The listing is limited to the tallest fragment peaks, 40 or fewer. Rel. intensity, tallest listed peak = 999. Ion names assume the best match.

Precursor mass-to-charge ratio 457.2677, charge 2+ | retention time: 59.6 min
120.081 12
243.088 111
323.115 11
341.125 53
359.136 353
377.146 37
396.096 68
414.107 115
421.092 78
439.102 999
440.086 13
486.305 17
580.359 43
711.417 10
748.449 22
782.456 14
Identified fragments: 120.081 is immonium F; 580.359 is b6; 748.449 is b8
Plausible peptides:
- VARVPGPAF, fairly confident, 90%
Mods: none
Chemical formula: C43H68N12O10
Calculated monoisotopic mass: 912.5181 Da
Precursor error: +3.0 ppm
Organism: Homo sapiens
Neutral mass: 912.521 Da
Order taken from the database: V1-G6, P7-A8

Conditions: Sampled organism(s): Homo sapiens. Sample details: material: primary tumor tissue (colon); clinical group: colorectal adenocarcinoma; extract: HLA class I peptides (W6/32 immunoprecipitation). No protease digestion was performed before the peptides were measured. These spectra were measured on Orbitrap Ascend.